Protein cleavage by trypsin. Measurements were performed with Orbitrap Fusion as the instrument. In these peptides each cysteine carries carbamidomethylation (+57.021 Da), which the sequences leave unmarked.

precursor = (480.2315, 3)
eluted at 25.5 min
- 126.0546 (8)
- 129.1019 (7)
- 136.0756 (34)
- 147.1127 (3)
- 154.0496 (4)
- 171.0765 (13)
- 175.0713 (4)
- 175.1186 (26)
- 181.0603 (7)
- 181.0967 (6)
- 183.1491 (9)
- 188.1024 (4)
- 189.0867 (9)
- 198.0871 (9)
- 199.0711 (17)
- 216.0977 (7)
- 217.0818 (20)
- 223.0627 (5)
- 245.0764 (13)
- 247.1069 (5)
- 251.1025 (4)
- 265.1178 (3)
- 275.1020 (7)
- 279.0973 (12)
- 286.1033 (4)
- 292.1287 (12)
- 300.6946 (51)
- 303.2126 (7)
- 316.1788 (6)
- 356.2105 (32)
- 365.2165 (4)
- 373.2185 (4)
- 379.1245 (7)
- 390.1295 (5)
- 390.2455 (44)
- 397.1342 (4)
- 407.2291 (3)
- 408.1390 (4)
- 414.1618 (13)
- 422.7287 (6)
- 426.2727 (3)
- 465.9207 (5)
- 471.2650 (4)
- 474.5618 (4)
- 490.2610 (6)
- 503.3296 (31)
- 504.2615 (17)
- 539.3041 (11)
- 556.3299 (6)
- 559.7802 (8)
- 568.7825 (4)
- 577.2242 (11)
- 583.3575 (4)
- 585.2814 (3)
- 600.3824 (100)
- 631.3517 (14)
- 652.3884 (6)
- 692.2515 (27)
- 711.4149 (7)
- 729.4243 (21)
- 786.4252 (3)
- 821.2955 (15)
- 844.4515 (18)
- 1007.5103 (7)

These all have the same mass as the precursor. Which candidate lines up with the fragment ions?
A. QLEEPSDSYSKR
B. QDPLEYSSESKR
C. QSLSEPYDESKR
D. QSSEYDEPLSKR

Answer: D (QSSEYDEPLSKR).

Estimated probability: 99%
Annotated peaks: y5+ = 600.3824, y5++ = 300.6946, y3+ = 390.2455, imm Y = 136.0756, y6-H2O++ = 356.2105, y4+ = 503.3296, b6-H2O+ = 692.2515, y1+ = 175.1186, y6+ = 729.4243, internal-SE = 217.0818, y7+ = 844.4515, y8++ = 504.2615, b2-NH3+ = 199.0711, b7-H2O+ = 821.2955, b4-H2O+ = 414.1618, internal-DE = 245.0764, internal-YD = 279.0973, b5-H2O+ = 577.2242, b2-H2O+ = 198.0871, internal-SE-CO = 189.0867, y9-H2O++ = 559.7802, b2+ = 216.0977, y8+ = 1007.5103, y6-H2O+ = 711.4149, y2+ = 303.2126, y7++ = 422.7287, internal-EYD-H2O = 390.1295, b3-NH3+ = 286.1033, y3-NH3+ = 373.2185, internal-EYD = 408.1390, internal-YD-CO = 251.1025, y5-NH3+ = 583.3575, internal-SS = 175.0713, y9++ = 568.7825, y6++ = 365.2165, a2+ = 188.1024, internal-PLSK = 426.2727